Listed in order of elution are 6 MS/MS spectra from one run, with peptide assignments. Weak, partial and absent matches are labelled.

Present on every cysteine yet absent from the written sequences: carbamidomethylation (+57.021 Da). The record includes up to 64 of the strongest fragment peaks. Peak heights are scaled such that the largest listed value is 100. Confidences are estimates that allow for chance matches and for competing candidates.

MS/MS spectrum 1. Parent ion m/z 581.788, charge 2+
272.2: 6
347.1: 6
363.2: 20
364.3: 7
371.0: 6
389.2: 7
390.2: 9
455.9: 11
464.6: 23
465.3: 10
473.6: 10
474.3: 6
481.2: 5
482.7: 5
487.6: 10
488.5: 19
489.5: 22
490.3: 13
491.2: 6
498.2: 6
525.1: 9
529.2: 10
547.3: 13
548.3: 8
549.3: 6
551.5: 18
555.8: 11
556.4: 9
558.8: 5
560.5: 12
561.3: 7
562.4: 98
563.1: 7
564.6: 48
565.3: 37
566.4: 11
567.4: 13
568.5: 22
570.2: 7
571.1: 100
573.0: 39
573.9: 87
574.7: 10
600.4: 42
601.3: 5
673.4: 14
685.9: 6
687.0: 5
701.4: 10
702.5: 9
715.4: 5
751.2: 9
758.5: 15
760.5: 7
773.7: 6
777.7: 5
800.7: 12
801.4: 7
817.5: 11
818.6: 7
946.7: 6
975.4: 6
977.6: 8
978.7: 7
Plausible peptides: unknown

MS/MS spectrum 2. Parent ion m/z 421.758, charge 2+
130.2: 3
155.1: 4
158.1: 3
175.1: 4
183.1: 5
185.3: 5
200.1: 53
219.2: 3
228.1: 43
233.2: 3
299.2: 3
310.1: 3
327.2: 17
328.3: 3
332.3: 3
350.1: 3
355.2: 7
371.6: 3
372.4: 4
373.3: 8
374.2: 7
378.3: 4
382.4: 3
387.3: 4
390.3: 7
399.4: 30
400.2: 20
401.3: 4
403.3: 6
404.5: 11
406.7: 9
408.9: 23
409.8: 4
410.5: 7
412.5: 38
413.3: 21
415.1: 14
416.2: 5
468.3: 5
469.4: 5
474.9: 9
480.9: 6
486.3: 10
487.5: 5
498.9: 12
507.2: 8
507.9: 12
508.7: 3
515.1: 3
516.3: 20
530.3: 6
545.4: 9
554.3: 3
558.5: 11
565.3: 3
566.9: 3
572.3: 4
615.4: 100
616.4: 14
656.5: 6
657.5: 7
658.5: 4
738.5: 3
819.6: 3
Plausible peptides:
#1 NIVEVLR | 0.30
#2 other | 0.70
Labelled peaks: 158.1 (y1-NH3), 175.1 (y1), 200.1 (a2), 228.1 (b2), 310.1 (b3-NH3), 327.2 (b3), 387.3 (y3), 412.5 (precursor-H2O^2+), 516.3 (y4), 615.4 (y5), 616.4 (y5 isotope)

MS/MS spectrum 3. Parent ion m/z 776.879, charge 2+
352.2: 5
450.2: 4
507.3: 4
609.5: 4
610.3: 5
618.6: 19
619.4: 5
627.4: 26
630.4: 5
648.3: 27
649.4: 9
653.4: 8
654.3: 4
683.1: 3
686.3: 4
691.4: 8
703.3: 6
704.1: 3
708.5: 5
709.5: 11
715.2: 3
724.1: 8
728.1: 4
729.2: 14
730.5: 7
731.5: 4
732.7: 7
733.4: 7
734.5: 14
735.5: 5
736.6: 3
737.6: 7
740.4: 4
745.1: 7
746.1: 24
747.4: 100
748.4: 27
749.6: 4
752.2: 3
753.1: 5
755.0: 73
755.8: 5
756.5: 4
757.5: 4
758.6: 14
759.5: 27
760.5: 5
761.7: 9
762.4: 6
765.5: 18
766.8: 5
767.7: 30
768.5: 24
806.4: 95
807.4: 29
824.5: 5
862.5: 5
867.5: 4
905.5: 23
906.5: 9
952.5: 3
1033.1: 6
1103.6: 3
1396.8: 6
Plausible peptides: no peptide assigned

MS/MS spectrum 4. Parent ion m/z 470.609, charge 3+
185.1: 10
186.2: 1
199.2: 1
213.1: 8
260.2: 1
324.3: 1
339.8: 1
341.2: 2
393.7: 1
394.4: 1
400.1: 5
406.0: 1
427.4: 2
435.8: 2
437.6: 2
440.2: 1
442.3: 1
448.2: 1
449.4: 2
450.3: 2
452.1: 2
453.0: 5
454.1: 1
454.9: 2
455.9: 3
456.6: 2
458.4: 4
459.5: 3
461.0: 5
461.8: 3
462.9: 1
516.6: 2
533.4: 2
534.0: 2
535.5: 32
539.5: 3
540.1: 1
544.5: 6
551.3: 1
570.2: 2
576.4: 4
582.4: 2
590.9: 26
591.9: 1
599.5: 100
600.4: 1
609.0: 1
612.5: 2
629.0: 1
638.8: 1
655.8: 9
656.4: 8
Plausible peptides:
#1 VLQGFYSGLAVKK | 0.45
#2 other | 0.55
Labelled peaks: 185.1 (a2), 213.1 (b2), 341.2 (b3), 535.5 (y10^2+), 599.5 (y11^2+), 655.8 (y12^2+)

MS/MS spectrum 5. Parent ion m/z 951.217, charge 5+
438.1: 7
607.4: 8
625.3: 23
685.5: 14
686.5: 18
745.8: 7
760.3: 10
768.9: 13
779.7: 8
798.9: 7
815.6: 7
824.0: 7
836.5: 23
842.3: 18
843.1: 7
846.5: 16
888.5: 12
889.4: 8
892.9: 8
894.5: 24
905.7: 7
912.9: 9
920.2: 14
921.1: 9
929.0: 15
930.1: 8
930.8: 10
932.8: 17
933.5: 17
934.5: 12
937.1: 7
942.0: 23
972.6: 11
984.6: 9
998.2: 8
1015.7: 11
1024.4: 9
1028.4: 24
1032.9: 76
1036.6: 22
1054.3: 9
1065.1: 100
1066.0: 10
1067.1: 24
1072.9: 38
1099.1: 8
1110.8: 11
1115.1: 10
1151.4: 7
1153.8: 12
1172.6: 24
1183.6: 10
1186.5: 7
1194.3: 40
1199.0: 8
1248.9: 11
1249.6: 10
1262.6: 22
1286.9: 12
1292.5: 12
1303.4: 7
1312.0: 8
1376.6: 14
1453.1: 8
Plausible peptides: unidentified

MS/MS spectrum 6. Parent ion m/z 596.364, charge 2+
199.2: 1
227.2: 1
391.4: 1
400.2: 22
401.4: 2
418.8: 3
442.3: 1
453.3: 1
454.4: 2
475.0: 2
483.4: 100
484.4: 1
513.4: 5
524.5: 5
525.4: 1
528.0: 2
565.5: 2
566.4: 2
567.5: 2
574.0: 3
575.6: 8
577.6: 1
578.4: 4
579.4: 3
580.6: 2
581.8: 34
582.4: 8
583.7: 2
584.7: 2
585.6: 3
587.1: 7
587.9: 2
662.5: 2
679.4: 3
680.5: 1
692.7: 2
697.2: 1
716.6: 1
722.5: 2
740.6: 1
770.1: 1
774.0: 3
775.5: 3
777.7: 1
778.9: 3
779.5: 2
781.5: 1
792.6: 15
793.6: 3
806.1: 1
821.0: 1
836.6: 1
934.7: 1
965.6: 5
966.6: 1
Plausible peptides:
#1 LLPQNLIPQR | 0.90
Labelled peaks: 400.2 (y3), 401.4 (y3 isotope), 483.4 (y8^2+), 513.4 (y4), 566.4 (b5), 679.4 (b6), 680.5 (b6 isotope), 722.5 (y6-H2O), 775.5 (b7-NH3), 792.6 (b7), 793.6 (b7 isotope), 965.6 (y8), 966.6 (y8 isotope)

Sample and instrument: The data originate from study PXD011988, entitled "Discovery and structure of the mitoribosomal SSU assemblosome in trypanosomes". Biological source: Trypanosoma brucei brucei TREU927. Experimental condition: strain: TREU927; material: affinity-purified mitoribosomal small subunit assembly intermediate. The proteins were cleaved with trypsin. Spectrometer: LTQ Orbitrap Elite. Fragment m/z values are accurate only to about 0.5.